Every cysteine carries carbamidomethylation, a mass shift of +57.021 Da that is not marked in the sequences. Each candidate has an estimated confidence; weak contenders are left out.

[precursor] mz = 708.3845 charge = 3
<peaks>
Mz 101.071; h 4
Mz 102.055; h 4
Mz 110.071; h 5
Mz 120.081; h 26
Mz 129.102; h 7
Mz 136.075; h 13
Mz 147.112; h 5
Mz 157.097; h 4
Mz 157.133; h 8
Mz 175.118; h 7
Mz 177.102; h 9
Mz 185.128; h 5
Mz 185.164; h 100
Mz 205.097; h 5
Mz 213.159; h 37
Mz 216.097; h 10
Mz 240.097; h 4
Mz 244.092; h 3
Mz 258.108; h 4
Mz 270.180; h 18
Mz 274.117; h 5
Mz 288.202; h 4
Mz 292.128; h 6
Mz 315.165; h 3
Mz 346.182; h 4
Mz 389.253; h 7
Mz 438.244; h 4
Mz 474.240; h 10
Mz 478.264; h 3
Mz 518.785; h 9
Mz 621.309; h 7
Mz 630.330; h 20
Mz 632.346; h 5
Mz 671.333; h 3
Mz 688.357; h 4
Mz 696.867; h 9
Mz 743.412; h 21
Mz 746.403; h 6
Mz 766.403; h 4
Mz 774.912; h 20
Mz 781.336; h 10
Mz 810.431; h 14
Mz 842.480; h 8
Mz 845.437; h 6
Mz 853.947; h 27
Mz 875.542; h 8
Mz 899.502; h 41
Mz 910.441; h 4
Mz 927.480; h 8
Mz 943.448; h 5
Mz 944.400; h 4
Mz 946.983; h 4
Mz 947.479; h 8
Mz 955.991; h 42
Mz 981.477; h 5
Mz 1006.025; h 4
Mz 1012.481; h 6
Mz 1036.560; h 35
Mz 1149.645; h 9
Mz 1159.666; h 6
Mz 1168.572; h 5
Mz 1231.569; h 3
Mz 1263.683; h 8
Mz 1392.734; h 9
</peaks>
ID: LVGFSAGVENLHGVLGVQNGR - 99%
Mods: none
Molecular formula: C93H151N29O28
Precursor error: +1.6 ppm
Explained intensity: 81%
Cleavages seen: 17 of 20
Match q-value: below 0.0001
Protein: procollagen-proline 3-dioxygenase (LOC116308765, A0A6P8J5V7)
Protein positions: 646-666
Measured neutral mass: 2122.132 Da
Stretches of unproven order: L1-V2, G16-V17, N19-G20
Assigned peaks: 101.07 (imm Q) | 102.06 (imm E) | 110.07 (imm H) | 120.08 (imm F) | 129.10 (VG-CO internal) | 157.10 (VG internal) | 175.12 (y1) | 177.10 (GF-CO internal) | 185.16 (a2) | 205.10 (GF internal) | 213.16 (b2) | 216.10 (SAG internal) | 244.09 (EN internal) | 270.18 (b3) | 274.12 (GFS-H2O internal) | 292.13 (GFS internal) | 315.17 (SAGV internal) | 346.18 (y3) | 474.24 (y4) | 518.79 (y10++) | 630.33 (y6) | 688.36 (y13-NH3++) | 696.87 (y13++) | 743.41 (y7) | 746.40 (y14++) | 766.40 (y15-NH3++) | 774.91 (y15++) | 810.43 (y16++) | 842.48 (y8) | 845.44 (y17-NH3++) | 853.95 (y17++) | 899.50 (y9) | 927.48 (y18++) | 946.98 (y19-H2O++) | 947.48 (y19-NH3++) | 955.99 (y19++) | 1036.56 (y10) | 1149.65 (y11) | 1263.68 (y12) | 1392.73 (y13)

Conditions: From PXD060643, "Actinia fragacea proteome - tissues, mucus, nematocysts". The sample was obtained from Actinia fragacea. Sample conditions: material: nematocysts; extract: SDT buffer protein extract, trypsin digest. Cleavage enzyme: trypsin. Instrument: Q Exactive HF.